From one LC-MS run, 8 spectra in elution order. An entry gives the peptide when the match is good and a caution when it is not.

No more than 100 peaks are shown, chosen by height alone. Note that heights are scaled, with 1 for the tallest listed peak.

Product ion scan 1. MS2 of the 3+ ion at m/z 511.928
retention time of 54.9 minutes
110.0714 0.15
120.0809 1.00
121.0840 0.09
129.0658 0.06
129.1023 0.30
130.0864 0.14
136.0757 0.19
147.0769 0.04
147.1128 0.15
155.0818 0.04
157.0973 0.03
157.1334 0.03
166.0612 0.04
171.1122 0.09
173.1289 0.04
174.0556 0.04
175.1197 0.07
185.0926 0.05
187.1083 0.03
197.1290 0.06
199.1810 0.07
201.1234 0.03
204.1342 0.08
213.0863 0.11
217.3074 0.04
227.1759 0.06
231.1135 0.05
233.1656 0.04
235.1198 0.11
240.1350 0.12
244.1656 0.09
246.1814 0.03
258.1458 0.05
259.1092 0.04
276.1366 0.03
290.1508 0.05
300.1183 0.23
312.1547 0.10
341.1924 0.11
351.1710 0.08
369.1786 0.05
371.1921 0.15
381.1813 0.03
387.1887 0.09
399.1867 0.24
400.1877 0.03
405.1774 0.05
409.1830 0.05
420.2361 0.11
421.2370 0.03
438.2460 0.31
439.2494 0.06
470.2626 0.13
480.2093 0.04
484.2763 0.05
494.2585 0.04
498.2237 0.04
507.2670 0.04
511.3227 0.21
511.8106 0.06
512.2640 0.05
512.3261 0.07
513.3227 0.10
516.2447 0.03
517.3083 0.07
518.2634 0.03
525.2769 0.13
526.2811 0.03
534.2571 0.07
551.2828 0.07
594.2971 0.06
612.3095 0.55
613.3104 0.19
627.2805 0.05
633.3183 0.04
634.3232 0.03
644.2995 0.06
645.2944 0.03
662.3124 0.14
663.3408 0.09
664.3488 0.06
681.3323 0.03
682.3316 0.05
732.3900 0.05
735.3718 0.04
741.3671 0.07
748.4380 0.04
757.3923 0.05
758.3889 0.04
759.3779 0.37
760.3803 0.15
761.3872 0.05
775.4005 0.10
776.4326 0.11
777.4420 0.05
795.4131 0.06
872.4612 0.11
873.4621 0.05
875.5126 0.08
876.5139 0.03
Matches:
1. [Acetyl]-SKEFQLFSSPHGK	0.90
Modified residues: acetylation on the N-terminus; Monoisotopic mass: 1532.7623 Da; Share of listed intensity explained: 60%
Annotation: y1 = 147.1128 | y2 = 204.1342 | y3 = 341.1924 | y4 = 438.2460 | y5 = 525.2769 | y6 = 612.3095 | y7 = 759.3779 | y8 = 872.4612 | b2 = 258.1458 | b3 = 387.1887 | b4 = 534.2571 | b5 = 662.3124 | b6 = 775.4005 | y1-H2O = 129.1023 | y1-NH3 = 130.0864 | y2-NH3 = 187.1083 | y4-H2O = 420.2361 | y5-H2O = 507.2670 | y6-H2O = 594.2971 | y7-H2O = 741.3671 | y7-H2O^2 = 371.1921 | b2-H2O = 240.1350 | b3-H2O = 369.1786 | b3-H2O^2 = 185.0926 | b4-H2O = 516.2447 | b5-H2O = 644.2995 | b5-NH3 = 645.2944 | b6-H2O = 757.3923 | a5 = 634.3232 | int. PH = 235.1198 | int. FQ = 276.1366 | int. EFQ = 405.1774 | int. SSPH = 409.1830 | int. EFQL = 518.2634 | imm(H) = 110.0714 | imm(F) = 120.0809 | imm(F) iso1 = 121.0840 | y4-H2O iso1 = 421.2370 | y4 iso1 = 439.2494 | y5 iso1 = 526.2811 | y6 iso1 = 613.3104 | b6-H2O iso1 = 758.3889 | y7 iso1 = 760.3803 | y7 iso2 = 761.3872 | y8 iso1 = 873.4621

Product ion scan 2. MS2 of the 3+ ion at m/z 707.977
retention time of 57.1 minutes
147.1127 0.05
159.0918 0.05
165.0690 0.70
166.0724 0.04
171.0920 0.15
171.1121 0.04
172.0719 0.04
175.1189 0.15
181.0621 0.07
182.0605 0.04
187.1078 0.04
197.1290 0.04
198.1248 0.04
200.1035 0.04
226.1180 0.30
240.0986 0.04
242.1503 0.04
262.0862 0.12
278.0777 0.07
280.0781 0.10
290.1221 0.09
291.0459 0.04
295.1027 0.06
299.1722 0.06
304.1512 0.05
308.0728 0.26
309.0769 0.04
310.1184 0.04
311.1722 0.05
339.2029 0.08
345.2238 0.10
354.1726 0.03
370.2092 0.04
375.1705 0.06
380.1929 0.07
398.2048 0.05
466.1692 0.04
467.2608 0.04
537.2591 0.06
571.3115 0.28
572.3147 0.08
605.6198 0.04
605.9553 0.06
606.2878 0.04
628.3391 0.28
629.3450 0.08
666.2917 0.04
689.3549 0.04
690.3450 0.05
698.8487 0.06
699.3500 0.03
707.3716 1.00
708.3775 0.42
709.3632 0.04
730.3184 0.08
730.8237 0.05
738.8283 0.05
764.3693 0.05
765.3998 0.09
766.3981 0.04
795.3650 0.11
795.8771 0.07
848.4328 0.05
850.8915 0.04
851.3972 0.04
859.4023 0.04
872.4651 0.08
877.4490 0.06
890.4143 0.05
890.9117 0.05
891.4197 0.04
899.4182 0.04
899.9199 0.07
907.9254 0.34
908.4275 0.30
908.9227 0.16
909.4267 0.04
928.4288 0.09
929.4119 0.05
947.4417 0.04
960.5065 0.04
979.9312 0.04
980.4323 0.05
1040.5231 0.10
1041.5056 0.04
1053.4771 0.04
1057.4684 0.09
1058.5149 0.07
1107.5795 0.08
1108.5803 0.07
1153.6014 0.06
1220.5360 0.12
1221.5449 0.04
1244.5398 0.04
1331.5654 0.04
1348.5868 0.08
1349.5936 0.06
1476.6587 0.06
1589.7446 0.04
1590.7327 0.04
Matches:
1. M[Oxidation]C[Carbamidomethyl]PQLQQYEM[Dioxidation]HGPEGLR	0.90
Modified residues: oxidation on M1, carbamidomethylation on C2 and dioxidation on M10; Monoisotopic mass: 2120.9078 Da; Share of listed intensity explained: 41%
Annotation: y1 = 175.1189 | y3 = 345.2238 | y5 = 571.3115 | y6 = 628.3391 | y7 = 765.3998 | y8 = 928.4288 | y9 = 1057.4684 | y10 = 1220.5360 | y11 = 1348.5868 | y12 = 1476.6587 | y12^2 = 738.8283 | y13 = 1589.7446 | y13^2 = 795.3650 | y14^2 = 859.4023 | y15^2 = 907.9254 | y15^3 = 605.6198 | b2 = 308.0728 | y11-NH3 = 1331.5654 | y11-NH3^2 = 666.2917 | y12-NH3^2 = 730.3184 | y14-NH3^2 = 850.8915 | y15-NH3^2 = 899.4182 | a2 = 280.0781 | int. PQL = 339.2029 | int. QLQ = 370.2092 | int. PQLQ = 467.2608 | b2 iso1 = 309.0769 | y5 iso1 = 572.3147 | y15^3 iso1 = 605.9553 | y15^3 iso2 = 606.2878 | y6 iso1 = 629.3450 | y12-NH3^2 iso1 = 730.8237 | y7 iso1 = 766.3981 | y14-NH3^2 iso1 = 851.3972 | y15-NH3^2 iso1 = 899.9199 | y15^2 iso1 = 908.4275 | y15^2 iso2 = 908.9227 | y15^2 iso3 = 909.4267 | y10 iso1 = 1221.5449 | y11 iso1 = 1349.5936

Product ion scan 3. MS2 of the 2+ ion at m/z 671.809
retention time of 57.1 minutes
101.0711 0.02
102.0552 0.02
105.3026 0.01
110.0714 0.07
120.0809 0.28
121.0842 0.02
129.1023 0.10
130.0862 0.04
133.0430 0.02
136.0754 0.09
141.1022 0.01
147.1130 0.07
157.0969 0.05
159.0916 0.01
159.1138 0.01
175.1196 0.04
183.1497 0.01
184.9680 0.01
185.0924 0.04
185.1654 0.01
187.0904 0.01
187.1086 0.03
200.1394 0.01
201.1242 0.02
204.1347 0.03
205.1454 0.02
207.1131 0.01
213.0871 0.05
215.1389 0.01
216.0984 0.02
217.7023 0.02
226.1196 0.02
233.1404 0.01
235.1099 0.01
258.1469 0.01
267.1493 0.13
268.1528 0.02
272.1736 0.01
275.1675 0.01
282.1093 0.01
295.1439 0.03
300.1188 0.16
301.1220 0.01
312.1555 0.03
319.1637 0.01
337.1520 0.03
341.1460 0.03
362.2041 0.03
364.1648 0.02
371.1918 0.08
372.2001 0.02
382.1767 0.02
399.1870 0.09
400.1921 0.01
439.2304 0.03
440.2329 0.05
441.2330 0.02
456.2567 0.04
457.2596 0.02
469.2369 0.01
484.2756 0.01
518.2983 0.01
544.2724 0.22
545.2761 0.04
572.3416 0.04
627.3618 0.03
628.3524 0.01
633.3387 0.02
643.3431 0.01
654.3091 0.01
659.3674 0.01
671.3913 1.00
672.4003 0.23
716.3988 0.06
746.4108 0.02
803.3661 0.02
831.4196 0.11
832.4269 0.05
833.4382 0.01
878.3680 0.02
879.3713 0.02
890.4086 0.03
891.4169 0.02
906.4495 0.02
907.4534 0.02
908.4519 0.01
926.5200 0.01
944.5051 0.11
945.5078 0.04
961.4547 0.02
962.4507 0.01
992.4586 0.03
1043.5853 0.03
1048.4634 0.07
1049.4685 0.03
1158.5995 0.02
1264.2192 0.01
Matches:
1. FFSASC[Carbamidomethyl]VPGAD[Carbamidomethyl]K	0.75
Annotation: y1 = 147.1130 | y2 = 319.1637 | y5 = 544.2724 | y6 = 643.3431 | y7 = 803.3661 | y8 = 890.4086 | y9 = 961.4547 | y10 = 1048.4634 | b2 = 295.1439 | b3 = 382.1767 | y1-H2O = 129.1023 | y1-NH3 = 130.0862 | b3-H2O = 364.1648 | a2 = 267.1493 | int. PGA = 226.1196 | imm(F) = 120.0809 | imm(C(cam)) = 133.0430 | imm(F) iso1 = 121.0842 | a2 iso1 = 268.1528 | y5 iso1 = 545.2761 | y8 iso1 = 891.4169 | y9 iso1 = 962.4507 | y10 iso1 = 1049.4685

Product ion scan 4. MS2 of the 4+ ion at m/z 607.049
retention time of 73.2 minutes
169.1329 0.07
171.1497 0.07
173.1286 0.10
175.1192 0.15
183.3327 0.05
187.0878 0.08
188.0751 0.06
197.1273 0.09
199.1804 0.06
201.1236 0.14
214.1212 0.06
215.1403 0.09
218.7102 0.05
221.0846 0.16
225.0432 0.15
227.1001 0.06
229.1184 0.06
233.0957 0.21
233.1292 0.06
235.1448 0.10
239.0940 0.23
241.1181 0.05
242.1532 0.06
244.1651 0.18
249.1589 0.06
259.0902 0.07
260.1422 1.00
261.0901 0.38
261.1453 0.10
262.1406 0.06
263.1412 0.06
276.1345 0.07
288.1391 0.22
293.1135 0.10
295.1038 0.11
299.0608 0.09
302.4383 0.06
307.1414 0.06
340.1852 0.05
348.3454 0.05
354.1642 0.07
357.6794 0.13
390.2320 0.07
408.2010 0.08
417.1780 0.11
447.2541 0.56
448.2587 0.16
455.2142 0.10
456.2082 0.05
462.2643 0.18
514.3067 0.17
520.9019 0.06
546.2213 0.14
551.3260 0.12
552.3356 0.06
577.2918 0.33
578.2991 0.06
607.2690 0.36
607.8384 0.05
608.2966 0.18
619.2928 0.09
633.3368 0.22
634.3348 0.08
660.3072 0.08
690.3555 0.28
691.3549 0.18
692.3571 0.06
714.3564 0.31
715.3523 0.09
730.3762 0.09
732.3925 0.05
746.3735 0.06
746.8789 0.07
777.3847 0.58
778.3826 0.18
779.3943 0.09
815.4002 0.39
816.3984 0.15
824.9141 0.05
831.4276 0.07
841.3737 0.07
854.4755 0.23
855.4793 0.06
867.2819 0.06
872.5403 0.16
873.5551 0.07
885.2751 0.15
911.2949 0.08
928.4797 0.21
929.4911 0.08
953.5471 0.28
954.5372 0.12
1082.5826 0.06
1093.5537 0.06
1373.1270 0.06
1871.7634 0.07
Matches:
1. [Carbamyl]-MLEEIM[Oxidation]KYEASILTHDSSIR	0.85
Modified residues: carbamylation on the N-terminus and oxidation on M6; Monoisotopic mass: 2424.1665 Da; Share of listed intensity explained: 29%
Annotation: y1 = 175.1192 | y4 = 462.2643 | y5 = 577.2918 | y6 = 714.3564 | y6^2 = 357.6794 | y7 = 815.4002 | y7^2 = 408.2010 | y8 = 928.4797 | y13^2 = 746.3735 | b2 = 288.1391 | b3 = 417.1780 | b4 = 546.2213 | a2 = 260.1422 | a2 iso1 = 261.1453 | y5 iso1 = 578.2991 | y13^2 iso1 = 746.8789 | y7 iso1 = 816.3984 | y8 iso1 = 929.4911

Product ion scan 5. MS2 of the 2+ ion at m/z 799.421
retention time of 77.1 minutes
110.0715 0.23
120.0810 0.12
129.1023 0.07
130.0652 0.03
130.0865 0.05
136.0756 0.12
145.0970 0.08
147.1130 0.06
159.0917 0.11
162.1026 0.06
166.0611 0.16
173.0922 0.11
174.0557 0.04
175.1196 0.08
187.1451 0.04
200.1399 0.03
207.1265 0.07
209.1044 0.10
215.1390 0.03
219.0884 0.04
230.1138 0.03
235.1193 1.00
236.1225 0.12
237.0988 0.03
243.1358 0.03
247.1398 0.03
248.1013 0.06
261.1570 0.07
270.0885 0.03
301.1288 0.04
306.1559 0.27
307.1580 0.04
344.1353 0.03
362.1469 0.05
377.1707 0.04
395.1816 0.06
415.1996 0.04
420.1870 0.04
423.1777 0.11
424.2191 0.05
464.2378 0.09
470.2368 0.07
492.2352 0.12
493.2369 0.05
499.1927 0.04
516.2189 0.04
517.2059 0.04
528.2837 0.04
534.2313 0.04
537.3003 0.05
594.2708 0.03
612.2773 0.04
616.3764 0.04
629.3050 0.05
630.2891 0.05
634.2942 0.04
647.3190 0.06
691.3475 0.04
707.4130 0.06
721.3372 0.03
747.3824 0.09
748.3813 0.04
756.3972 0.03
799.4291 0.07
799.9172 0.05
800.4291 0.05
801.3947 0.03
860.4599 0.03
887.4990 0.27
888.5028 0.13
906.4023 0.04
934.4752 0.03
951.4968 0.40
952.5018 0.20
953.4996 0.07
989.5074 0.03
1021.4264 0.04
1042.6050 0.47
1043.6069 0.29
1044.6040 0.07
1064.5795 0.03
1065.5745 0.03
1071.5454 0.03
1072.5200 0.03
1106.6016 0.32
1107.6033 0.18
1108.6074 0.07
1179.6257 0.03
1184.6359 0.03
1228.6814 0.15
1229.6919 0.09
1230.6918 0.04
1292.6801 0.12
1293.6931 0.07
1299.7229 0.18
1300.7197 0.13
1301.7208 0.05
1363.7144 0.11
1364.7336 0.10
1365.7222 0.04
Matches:
1. PHAWPFM[Oxidation]VSLQLR	0.98
Modified residues: oxidation on M7; Monoisotopic mass: 1596.8235 Da; Share of listed intensity explained: 52%
Annotation: y1 = 175.1196 | y5 = 616.3764 | y9 = 1106.6016 | y10 = 1292.6801 | y11 = 1363.7144 | b2 = 235.1193 | b3 = 306.1559 | b4 = 492.2352 | y9-CH4SO = 1042.6050 | y10-CH4SO = 1228.6814 | y11-CH4SO = 1299.7229 | a2 = 207.1265 | a4 = 464.2378 | int. HAW = 395.1816 | int. PFM[Oxidation]VSL = 691.3475 | imm(H) = 110.0715 | imm(F) = 120.0810 | imm(W) = 159.0917 | b2 iso1 = 236.1225 | b3 iso1 = 307.1580 | b4 iso1 = 493.2369 | y9-CH4SO iso1 = 1043.6069 | y9-CH4SO iso2 = 1044.6040 | y9 iso1 = 1107.6033 | y9 iso2 = 1108.6074 | y10-CH4SO iso1 = 1229.6919 | y10-CH4SO iso2 = 1230.6918 | y10 iso1 = 1293.6931 | y11-CH4SO iso1 = 1300.7197 | y11-CH4SO iso2 = 1301.7208

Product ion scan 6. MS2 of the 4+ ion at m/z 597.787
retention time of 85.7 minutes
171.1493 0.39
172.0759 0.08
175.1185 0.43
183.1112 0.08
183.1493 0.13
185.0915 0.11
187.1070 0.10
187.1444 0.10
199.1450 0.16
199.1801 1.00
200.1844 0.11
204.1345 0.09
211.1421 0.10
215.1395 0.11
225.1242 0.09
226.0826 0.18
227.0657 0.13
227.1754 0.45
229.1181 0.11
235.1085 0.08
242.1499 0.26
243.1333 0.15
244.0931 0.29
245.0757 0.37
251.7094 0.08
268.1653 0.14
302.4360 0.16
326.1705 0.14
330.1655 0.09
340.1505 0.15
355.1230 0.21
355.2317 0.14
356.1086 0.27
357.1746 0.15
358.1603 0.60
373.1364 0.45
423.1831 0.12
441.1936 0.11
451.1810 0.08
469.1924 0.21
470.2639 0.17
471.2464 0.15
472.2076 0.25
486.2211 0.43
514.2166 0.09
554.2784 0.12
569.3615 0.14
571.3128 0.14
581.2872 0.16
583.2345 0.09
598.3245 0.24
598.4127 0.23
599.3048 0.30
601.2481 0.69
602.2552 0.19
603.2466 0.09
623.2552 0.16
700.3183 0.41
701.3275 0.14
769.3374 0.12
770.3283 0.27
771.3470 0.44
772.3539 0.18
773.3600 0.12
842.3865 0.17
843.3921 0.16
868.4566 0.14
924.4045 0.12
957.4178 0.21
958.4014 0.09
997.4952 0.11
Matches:
1. LLQDEFPGIPSPLDAAVEC[Carbamidomethyl]HR plus an aluminium ion in place of three protons (+23.958 Da), site not determined	0.90
Annotation: y1 = 175.1185 | y3 = 472.2076 | y4 = 601.2481 | y5 = 700.3183 | y6 = 771.3470 | y7 = 842.3865 | y8 = 957.4178 | b2 = 227.1754 | b3 = 355.2317 | b4 = 470.2639 | b5 = 623.2552 | b6 = 770.3283 | b8 = 924.4045 | y4-H2O = 583.2345 | a2 = 199.1801 | int. AAV = 242.1499 | int. PGI = 268.1653 | int. PLD = 326.1705 | int. LQD = 357.1746 | int. PSPLDA = 581.2872 | a2 iso1 = 200.1844 | y4 iso1 = 602.2552 | y5 iso1 = 701.3275 | y6 iso1 = 772.3539 | y6 iso2 = 773.3600 | y7 iso1 = 843.3921

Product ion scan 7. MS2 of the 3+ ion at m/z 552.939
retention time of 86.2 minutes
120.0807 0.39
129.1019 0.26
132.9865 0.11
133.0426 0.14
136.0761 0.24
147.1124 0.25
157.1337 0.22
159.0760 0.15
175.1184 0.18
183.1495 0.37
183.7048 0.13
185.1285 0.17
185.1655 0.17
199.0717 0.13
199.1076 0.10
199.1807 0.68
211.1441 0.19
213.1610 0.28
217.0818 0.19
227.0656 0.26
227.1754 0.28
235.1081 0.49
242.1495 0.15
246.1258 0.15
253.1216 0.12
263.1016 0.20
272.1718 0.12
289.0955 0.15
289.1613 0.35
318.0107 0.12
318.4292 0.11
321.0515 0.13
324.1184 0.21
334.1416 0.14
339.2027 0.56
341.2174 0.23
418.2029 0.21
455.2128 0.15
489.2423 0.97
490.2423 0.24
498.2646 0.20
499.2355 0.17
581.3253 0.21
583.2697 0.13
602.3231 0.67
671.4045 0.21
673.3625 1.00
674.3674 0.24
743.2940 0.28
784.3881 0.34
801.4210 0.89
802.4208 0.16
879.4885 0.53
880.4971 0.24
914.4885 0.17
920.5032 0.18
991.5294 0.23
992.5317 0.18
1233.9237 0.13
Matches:
1. [Acetyl]-DSPIQC[Carbamidomethyl]IQAIAENR	0.85
Modified residues: acetylation on the N-terminus and carbamidomethylation on C6; Monoisotopic mass: 1655.7937 Da; Share of listed intensity explained: 54%
Annotation: y1 = 175.1184 | y2 = 289.1613 | y3 = 418.2029 | y4 = 489.2423 | y5 = 602.3231 | y6 = 673.3625 | y7 = 801.4210 | b4 = 455.2128 | b5 = 583.2697 | b6 = 743.2940 | y7-NH3 = 784.3881 | b2-H2O = 227.0656 | b3-H2O = 324.1184 | a2 = 217.0818 | int. AI-CO = 157.1337 | int. PI-CO = 183.1495 | int. AI = 185.1285 | int. PI = 211.1441 | int. IQ = 242.1495 | int. QC[Carbamidomethyl] = 289.0955 | int. PIQ = 339.2027 | int. PIQC[Carbamidomethyl] = 499.2355 | imm(C(cam)) = 133.0426 | y4 iso1 = 490.2423 | y6 iso1 = 674.3674 | y7 iso1 = 802.4208

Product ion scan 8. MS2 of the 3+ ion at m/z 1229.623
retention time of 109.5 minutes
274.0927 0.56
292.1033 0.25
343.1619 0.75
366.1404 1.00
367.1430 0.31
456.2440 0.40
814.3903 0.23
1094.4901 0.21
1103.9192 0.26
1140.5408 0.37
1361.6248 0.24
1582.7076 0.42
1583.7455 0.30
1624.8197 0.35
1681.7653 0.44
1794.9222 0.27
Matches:
1. NLDILEGAITSAADQGAHIIVTPEDAIYGWNFNR selected as M+2	0.60
Annotation: y9 = 1140.5408 | y13 = 1582.7076 | y14 = 1681.7653 | b3 = 343.1619 | b4 = 456.2440

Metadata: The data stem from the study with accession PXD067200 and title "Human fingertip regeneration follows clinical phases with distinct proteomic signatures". Taxonomy: Homo sapiens. Experimental condition: material: wound fluid; clinical group: fingertip amputation wound; treatment: silicone finger cap. Proteolysis was carried out with trypsin. The measurements were made on Q Exactive HF.